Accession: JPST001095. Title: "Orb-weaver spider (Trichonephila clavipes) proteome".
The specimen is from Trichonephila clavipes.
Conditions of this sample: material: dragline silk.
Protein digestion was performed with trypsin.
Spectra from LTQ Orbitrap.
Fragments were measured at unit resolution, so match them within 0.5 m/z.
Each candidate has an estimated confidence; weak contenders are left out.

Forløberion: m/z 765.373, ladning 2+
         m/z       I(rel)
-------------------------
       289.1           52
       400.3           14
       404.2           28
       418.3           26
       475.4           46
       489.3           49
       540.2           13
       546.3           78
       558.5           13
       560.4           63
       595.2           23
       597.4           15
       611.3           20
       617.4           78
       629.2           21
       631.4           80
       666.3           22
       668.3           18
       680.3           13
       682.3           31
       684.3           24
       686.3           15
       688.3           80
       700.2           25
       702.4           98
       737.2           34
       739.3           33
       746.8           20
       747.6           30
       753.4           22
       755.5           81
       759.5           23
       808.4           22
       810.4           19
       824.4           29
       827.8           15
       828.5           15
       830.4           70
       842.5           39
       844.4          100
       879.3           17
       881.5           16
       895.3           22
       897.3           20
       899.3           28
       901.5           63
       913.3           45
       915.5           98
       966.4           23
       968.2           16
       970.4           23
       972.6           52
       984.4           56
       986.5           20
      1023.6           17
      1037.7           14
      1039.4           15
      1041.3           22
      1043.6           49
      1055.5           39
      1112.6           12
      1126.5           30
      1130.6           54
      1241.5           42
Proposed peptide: GLGGDSGAAAAAAAAEGGR [70%]; alternatively GLGGESGAAAAAAAADGGR [15%]
Different peptides fit this precursor.
Peaks accounted for (first sequence):
- y(3) +GGR, 289.1
- y(4) +E, 418.3
- y(5) +A, 489.3
- y(6) +A, 560.4
- y(7) +A, 631.4
- y(8) +A, 702.4
- y(10) +AA, 844.4
- y(11) +A, 915.5
- y(12) +A, 986.5
- y(13) +G, 1043.6
- y(14) +S, 1130.6
- y(17)++ +GGD, 680.3
- y(18)++ +L, 737.2
- b(5), 400.3
- b(9), 686.3
- b(11) +AA, 828.5
- b(13) +AA, 970.4
- b(15) +AA, 1112.6
- b(16) +E, 1241.5
- b(9)-H2O, 668.3
- b(10)-H2O, 739.3
- b(11)-H2O, 810.4
- b(12)-H2O, 881.5
- b(14)-H2O, 1023.6